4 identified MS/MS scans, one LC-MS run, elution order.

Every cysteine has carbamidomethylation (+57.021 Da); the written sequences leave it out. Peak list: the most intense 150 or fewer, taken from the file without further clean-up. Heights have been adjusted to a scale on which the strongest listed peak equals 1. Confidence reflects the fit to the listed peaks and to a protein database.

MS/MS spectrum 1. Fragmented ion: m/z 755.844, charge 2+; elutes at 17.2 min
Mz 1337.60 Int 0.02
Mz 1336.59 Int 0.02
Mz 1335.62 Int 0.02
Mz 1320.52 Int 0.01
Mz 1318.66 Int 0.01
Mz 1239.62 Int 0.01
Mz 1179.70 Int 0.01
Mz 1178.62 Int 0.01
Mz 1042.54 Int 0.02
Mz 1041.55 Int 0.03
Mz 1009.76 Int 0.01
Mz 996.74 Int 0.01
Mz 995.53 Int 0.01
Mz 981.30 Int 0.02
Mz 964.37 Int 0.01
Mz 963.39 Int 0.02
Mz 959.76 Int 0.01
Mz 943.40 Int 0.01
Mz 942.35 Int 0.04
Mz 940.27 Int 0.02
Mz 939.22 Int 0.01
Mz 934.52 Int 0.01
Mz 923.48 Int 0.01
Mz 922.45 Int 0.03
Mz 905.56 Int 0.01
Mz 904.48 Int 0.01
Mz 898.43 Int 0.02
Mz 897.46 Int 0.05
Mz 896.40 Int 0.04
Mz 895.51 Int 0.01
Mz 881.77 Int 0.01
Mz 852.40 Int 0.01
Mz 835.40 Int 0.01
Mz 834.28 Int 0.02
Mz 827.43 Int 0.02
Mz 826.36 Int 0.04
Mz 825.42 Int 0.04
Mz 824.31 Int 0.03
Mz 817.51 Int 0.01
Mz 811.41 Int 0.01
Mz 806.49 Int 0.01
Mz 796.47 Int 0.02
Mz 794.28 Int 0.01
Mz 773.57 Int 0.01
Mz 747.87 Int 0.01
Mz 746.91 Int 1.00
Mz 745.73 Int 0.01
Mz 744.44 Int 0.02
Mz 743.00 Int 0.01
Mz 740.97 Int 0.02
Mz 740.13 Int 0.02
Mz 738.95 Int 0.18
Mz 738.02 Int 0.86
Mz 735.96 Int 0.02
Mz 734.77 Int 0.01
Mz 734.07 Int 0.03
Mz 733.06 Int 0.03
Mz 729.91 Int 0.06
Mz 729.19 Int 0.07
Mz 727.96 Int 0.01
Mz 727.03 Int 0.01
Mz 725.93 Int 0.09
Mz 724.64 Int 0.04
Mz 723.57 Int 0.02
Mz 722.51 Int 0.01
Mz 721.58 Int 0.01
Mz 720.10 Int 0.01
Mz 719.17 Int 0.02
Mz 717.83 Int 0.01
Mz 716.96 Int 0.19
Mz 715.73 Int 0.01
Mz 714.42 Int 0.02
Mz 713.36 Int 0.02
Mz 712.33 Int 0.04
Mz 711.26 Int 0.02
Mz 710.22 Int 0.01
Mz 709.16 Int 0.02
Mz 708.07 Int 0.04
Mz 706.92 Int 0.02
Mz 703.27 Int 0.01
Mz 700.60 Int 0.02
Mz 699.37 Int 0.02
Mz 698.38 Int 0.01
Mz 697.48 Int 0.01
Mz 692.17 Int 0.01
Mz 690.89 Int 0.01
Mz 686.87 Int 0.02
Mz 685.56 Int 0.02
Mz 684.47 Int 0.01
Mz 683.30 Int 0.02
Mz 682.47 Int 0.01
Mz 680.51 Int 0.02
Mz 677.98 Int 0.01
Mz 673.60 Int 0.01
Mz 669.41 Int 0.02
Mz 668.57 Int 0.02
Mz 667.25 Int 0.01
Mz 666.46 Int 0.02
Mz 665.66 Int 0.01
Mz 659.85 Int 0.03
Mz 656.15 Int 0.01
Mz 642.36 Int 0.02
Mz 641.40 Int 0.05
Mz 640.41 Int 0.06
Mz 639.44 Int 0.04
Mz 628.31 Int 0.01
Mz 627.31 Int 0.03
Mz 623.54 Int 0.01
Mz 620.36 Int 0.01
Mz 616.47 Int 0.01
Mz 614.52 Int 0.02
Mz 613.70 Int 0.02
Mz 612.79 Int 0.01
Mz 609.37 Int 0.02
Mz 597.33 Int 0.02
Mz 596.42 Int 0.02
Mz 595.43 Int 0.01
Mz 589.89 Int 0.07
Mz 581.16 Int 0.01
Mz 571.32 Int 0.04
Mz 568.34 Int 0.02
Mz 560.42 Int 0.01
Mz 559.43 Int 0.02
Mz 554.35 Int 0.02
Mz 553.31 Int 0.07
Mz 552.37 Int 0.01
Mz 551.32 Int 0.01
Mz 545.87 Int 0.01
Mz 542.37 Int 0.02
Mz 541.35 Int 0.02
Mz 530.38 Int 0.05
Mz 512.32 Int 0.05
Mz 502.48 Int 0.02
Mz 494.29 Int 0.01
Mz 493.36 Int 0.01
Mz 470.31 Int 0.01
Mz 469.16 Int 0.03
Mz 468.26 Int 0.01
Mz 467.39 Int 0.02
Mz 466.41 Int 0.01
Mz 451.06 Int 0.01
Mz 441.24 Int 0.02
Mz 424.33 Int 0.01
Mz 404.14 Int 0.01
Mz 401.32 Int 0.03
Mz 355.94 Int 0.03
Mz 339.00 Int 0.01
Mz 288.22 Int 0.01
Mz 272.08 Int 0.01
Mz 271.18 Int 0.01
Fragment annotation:
y3	401.32
y4	530.38
b5	571.32
b6	738.02
y4-H2O	512.32
y7-H2O	922.45
b5-H2O	553.31
b8-H2O	963.39
a7	824.31
precursor-H2O++	746.91
b6 13C	738.95
y7-H2O 13C	923.48
First choice: RDAVEENEEILR plus a calcium ion in place of two protons (+37.947 Da), site not determined
Posterior probability: 0.90
Close rivals: none

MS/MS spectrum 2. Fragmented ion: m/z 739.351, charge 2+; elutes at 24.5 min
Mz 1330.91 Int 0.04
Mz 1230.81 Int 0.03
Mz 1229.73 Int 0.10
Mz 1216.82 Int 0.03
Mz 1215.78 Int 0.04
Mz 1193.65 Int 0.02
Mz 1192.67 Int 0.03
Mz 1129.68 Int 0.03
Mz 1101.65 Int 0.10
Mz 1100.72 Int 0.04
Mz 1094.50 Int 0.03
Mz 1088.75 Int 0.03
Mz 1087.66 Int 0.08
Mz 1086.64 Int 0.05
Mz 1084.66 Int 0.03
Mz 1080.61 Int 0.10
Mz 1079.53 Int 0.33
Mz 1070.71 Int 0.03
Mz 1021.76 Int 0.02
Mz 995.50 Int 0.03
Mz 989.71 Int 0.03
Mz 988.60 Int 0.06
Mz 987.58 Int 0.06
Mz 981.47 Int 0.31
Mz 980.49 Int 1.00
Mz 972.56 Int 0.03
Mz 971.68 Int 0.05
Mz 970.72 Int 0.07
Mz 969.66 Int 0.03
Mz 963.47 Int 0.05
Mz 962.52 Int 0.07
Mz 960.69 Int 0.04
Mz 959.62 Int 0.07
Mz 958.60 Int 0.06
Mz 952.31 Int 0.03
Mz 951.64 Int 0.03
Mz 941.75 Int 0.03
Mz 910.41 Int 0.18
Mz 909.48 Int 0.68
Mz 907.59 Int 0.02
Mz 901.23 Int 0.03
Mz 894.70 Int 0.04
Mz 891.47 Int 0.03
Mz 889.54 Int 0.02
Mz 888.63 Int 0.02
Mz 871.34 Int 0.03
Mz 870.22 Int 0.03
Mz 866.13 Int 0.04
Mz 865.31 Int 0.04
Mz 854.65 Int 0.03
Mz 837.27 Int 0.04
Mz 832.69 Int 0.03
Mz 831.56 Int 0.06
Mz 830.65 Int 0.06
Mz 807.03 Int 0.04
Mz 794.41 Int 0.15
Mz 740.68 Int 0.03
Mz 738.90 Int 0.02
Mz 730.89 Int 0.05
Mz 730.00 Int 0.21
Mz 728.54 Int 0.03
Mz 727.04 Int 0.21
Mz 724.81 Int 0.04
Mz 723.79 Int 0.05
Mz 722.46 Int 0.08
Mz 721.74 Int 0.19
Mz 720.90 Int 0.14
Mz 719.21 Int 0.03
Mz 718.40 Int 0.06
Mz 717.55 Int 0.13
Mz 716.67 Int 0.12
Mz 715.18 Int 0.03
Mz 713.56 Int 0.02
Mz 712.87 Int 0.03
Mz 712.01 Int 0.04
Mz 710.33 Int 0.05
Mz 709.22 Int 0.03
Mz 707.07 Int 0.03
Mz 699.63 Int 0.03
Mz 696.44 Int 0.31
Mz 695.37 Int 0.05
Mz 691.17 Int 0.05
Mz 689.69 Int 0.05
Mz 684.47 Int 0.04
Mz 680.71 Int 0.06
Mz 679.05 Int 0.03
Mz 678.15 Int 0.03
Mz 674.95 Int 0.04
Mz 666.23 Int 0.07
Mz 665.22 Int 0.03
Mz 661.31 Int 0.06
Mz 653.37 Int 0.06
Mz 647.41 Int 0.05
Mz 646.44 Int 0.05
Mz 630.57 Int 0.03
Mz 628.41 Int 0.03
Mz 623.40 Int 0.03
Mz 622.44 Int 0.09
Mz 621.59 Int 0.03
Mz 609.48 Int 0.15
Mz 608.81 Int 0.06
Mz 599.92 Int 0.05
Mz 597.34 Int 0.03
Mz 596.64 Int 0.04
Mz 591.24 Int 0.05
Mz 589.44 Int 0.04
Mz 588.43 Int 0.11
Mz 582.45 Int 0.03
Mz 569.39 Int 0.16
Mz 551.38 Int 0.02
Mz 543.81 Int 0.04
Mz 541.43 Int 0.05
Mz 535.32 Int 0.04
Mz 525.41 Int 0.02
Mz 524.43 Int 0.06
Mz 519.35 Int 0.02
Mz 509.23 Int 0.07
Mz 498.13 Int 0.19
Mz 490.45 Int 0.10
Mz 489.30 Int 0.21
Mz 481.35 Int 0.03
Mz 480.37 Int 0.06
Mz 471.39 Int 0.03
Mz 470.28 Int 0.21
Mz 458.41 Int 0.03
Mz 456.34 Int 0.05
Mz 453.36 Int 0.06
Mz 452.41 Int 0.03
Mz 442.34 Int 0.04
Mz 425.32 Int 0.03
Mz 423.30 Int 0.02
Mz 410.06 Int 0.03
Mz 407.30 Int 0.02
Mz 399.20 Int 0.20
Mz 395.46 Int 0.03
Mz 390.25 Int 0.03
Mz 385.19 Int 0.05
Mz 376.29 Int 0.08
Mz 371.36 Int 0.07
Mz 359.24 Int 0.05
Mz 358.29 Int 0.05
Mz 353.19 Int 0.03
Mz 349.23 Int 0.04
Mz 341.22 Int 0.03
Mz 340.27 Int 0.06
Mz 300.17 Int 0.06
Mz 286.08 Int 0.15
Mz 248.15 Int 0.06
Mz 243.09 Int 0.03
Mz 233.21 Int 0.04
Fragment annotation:
y3	349.23
y4	509.23
y5	622.44
y7	794.41
y8	909.48
y9	980.49
y10	1079.53
y11	1192.67
b3	286.08
b4	399.20
b6	569.39
b7	684.47
b5-H2O	480.37
b6-H2O	551.38
a5	470.28
b5-H2O 13C	481.35
y5 13C	623.40
y8 13C	910.41
y9 13C	981.47
y10 13C	1080.61
y11 13C	1193.65
First choice: VGEIVAN(deam)GDLCSSR
Posterior probability: 0.99
Close rivals: none

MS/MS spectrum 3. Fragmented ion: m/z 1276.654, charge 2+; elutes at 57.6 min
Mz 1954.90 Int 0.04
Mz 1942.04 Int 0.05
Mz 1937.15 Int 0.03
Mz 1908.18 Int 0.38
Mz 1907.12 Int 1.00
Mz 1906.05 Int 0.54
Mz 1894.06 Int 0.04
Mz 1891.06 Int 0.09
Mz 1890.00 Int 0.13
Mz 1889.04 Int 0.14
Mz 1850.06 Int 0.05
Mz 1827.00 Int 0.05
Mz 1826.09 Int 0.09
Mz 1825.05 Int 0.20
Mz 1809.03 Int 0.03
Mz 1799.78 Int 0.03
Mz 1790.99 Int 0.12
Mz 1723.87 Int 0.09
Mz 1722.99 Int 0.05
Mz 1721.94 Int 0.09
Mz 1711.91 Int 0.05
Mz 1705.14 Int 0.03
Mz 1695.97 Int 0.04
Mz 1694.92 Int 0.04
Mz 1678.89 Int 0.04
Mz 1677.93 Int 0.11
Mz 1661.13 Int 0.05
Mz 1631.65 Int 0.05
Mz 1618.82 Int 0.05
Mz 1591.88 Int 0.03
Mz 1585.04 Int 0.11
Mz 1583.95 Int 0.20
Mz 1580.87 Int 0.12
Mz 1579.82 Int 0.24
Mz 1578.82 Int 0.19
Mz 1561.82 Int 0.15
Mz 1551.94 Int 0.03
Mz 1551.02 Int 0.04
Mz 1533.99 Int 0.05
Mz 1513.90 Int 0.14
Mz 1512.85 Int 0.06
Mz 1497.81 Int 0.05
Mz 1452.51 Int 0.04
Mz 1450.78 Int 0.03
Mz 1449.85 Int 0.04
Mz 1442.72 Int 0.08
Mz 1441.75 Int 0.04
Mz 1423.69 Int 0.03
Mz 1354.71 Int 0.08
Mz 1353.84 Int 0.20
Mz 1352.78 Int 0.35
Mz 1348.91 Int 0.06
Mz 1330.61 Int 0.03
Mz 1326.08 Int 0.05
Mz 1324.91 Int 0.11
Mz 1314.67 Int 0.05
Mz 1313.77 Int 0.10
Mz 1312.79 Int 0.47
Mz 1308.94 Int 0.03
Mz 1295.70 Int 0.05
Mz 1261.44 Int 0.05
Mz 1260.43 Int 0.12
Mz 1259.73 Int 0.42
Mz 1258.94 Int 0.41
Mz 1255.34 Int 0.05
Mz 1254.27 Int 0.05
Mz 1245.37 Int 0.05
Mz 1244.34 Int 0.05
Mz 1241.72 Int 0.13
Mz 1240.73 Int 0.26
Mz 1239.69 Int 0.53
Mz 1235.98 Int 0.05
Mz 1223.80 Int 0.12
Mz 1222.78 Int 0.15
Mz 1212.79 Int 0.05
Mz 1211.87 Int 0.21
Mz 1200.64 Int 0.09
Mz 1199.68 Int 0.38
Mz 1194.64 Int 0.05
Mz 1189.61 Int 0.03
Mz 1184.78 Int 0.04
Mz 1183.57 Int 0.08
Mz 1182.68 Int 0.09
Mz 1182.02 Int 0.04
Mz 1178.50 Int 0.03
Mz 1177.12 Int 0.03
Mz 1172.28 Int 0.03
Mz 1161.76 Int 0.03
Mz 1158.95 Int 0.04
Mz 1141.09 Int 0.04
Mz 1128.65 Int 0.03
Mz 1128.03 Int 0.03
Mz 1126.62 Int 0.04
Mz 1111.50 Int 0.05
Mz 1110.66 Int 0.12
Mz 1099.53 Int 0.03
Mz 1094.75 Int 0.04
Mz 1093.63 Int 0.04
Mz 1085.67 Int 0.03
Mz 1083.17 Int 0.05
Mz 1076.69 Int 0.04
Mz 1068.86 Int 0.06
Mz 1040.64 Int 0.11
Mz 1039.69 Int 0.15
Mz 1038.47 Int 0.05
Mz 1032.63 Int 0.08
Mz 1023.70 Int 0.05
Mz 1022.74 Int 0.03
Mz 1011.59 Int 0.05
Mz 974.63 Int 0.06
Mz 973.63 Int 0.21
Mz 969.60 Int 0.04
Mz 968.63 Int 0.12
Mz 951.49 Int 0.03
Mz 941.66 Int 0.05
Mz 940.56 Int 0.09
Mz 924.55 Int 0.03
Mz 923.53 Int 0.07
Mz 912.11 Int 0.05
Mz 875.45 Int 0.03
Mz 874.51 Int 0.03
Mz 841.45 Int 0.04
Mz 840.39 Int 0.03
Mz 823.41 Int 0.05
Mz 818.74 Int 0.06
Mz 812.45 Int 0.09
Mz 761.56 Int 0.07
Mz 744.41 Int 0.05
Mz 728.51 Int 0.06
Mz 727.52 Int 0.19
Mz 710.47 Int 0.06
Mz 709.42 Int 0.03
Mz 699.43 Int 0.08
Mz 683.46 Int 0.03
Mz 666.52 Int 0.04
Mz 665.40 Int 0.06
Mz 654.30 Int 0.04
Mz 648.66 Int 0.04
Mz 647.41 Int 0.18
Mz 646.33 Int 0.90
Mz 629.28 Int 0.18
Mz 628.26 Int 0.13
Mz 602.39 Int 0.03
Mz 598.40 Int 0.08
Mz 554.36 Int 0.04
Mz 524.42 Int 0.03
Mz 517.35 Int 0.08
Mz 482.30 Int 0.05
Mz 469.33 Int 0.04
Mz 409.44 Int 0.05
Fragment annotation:
y4	517.35
y5	646.33
y6	761.56
y7	874.51
y8	973.63
y10	1199.68
y11	1312.79
y12	1441.75
y13	1512.85
y14	1583.95
y15	1711.91
y16	1825.05
b4	469.33
b5	598.40
b6	727.52
b8	968.63
b9	1039.69
b10	1110.66
b11	1239.69
b12	1352.78
b13	1449.85
b14	1578.82
b15	1677.93
b16	1790.99
b17	1906.05
y6-NH3	744.41
y9-NH3	1085.67
y10-NH3	1182.68
y11-NH3	1295.70
y15-NH3	1694.92
b6-H2O	709.42
b6-NH3	710.47
b8-NH3	951.49
b10-NH3	1093.63
b11-NH3	1222.78
b14-NH3	1561.82
b17-NH3	1889.04
a6	699.43
a8	940.56
a9	1011.59
y5 13C	647.41
b6 13C	728.51
b8 13C	969.60
y8 13C	974.63
b9 13C	1040.64
b10 13C	1111.50
y10-NH3 13C	1183.57
y10 13C	1200.64
b11-NH3 13C	1223.80
b11 13C	1240.73
y11 13C	1313.77
b12 13C	1353.84
b13 13C	1450.78
y14 13C	1585.04
b15 13C	1678.89
y15-NH3 13C	1695.97
y16 13C	1826.09
b17-NH3 13C	1890.00
First choice: RAIQEELQAAELPEVLDEEVNR at M+1
Posterior probability: 0.99
Close rivals: none

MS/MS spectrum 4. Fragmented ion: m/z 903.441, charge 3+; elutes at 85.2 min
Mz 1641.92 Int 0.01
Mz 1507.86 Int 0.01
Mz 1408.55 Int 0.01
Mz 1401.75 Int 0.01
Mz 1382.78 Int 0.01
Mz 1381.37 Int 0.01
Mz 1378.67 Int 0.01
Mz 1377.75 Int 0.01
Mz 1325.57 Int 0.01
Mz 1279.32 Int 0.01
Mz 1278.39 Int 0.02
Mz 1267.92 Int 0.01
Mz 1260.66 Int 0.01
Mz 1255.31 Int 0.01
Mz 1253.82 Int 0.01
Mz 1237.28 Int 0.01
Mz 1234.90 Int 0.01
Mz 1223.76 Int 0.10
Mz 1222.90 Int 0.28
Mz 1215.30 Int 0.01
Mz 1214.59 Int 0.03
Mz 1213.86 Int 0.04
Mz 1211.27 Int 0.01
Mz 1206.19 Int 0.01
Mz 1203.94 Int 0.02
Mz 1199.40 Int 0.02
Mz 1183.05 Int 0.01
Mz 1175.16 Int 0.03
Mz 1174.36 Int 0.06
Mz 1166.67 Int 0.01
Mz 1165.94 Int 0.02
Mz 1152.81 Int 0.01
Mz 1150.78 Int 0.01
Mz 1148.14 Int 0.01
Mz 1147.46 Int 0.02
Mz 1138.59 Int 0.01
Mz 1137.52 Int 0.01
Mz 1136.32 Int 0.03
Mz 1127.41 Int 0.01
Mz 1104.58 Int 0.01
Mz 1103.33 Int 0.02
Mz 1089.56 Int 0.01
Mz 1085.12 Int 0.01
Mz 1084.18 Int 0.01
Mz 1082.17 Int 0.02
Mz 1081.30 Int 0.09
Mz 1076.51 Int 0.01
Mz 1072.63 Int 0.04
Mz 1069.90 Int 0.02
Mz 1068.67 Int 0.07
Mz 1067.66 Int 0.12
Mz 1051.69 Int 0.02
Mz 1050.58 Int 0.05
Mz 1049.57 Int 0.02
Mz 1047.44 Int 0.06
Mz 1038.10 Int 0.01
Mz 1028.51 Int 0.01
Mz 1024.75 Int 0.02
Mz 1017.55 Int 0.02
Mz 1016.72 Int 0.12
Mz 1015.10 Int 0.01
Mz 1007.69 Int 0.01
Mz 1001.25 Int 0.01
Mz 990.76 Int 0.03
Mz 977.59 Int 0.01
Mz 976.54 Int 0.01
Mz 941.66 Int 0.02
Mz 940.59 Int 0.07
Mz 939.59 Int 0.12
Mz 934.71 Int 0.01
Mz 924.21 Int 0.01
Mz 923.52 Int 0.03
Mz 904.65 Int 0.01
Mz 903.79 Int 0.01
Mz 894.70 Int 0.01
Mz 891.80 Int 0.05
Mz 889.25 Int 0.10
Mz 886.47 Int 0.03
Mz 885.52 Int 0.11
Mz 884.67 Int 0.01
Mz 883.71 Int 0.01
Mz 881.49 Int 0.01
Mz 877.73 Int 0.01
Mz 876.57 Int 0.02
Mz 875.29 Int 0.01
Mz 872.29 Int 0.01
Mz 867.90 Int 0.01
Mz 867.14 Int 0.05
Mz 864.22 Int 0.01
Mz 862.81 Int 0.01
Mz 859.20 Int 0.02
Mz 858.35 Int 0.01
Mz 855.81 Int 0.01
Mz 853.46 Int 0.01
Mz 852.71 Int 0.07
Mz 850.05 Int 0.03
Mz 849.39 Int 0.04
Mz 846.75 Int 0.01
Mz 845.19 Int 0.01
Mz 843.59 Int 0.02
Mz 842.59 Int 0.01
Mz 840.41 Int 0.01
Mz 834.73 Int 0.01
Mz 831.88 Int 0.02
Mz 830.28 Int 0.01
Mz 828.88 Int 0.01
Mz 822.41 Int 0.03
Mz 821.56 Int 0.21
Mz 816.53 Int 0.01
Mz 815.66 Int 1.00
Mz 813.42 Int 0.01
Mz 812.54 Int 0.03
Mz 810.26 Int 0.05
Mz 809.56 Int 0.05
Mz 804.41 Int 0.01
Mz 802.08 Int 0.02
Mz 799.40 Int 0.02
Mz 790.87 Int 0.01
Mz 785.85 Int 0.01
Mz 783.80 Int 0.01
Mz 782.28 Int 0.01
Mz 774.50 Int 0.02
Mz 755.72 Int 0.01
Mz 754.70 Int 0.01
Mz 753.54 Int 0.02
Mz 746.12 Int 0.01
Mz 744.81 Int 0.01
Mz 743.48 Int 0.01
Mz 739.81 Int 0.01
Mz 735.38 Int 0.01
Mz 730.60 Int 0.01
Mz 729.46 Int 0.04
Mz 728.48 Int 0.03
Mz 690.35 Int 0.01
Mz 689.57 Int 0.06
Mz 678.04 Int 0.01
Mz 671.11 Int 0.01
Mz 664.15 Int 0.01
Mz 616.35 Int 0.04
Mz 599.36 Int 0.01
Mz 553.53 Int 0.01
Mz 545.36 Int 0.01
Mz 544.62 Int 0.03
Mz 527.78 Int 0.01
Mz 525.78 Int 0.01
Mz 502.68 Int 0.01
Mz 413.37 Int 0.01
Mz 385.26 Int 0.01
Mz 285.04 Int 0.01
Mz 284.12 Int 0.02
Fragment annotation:
y5	616.35
y6	729.46
y8	939.59
y9	1067.66
y15++	867.14
y16++	923.52
y17++	1016.72
y18++	1081.30
y19++	1174.36
y20++	1222.90
b8	1047.44
b11++	728.48
b13++	821.56
b14++	885.52
b16++	990.76
y9-NH3	1050.58
b13-H2O++	812.54
b14-H2O++	876.57
y6 13C	730.60
y8 13C	940.59
y9-NH3 13C	1051.69
y9 13C	1068.67
First choice: YTPWEWIAIQEADQPLIAEQIR with a potassium ion in place of a proton (+37.956 Da) (unlocalised)
Posterior probability: 0.90
Close rivals: none

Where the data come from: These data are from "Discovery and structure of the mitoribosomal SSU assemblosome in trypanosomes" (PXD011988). Sample from Trypanosoma brucei brucei TREU927. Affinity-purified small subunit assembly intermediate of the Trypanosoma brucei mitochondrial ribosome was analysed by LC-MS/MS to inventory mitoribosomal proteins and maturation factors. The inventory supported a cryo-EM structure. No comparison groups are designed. Reduction (TCEP), alkylation (iodoacetamide), Lys-C and trypsin digestion, Sep-Pak tC18 cleanup; LC-MS/MS on LTQ Orbitrap Elite, 120,000 resolution MS1, ion trap fragmentation. Sample conditions: strain: TREU927; material: affinity-purified mitoribosomal small subunit assembly intermediate. Digestion: trypsin. Spectra from LTQ Orbitrap Elite. Fragment masses are of low resolution, good to about 0.5 m/z.